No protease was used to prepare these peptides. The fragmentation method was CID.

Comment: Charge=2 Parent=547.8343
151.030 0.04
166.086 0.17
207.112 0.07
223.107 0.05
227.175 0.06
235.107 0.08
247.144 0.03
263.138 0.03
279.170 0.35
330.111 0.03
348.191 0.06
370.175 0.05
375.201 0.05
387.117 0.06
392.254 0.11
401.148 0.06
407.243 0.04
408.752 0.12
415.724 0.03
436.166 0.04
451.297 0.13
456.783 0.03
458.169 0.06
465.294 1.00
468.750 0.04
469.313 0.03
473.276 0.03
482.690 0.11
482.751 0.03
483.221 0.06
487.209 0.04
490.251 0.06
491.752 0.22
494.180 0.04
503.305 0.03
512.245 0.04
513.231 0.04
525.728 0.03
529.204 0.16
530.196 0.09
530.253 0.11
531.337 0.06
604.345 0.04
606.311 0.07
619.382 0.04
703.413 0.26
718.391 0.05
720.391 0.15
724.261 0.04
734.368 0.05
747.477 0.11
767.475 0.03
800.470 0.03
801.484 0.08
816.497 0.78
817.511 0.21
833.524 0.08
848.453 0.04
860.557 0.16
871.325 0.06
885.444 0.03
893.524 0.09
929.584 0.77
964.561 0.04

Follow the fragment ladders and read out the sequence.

The precursor has m/z 547.8343 and charge 2+, which gives a neutral mass of 1093.654 Da.

y series | from C-terminus | start H2O + H+ (19.018):
y1 166.086: +147.068 = F
y2 279.170: +113.084 = L/I
y3 392.254: +113.084 = L/I
y5 619.382: +227.128 = a gap that could be A + R, or L/I + N, or Q + V
y6 747.477: +128.095 = K
y7 860.557: +113.080 = L/I
From the final y ion to the whole peptide (MH+): 234.10 = a gap that could be A + Y, or F + S, or H + P

b ladder as read from the N-terminus, with a proton (1.007) as the base:
b2 235.107: +234.100 = a gap that could be A + Y, or F + S, or H + P
b3 348.191: +113.084 = L/I
b5 604.345: +256.154 = a gap that could be K + Q
b6 703.413: +99.068 = V
b7 816.497: +113.084 = L/I
b8 929.584: +113.087 = L/I
Mass difference, last b ion to MH+ minus H2O: 147.07 = F

The complement of y 619.382 lies 128.06 from b 604.345: Q

Result: [gap 234.100]LKQVLLF, incomplete where a mass is shown. L stands for leucine or isoleucine, which have the same mass.

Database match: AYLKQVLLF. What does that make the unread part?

Gap 234.100 -> AY (234.100)
The whole peptide comes to 1093.654 Da, against 1093.654 measured.

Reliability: 99%
Ion assignments:
166.086,y1
207.112,a2
227.175,LL internal
235.107,b2
279.170,y2
348.191,b3
392.254,y3
408.752,b7++
456.783,b8-NH3++
465.294,b8++
469.313,LKQV internal
604.345,b5
619.382,y5
703.413,b6
747.477,y6
816.497,b7
860.557,y7
929.584,b8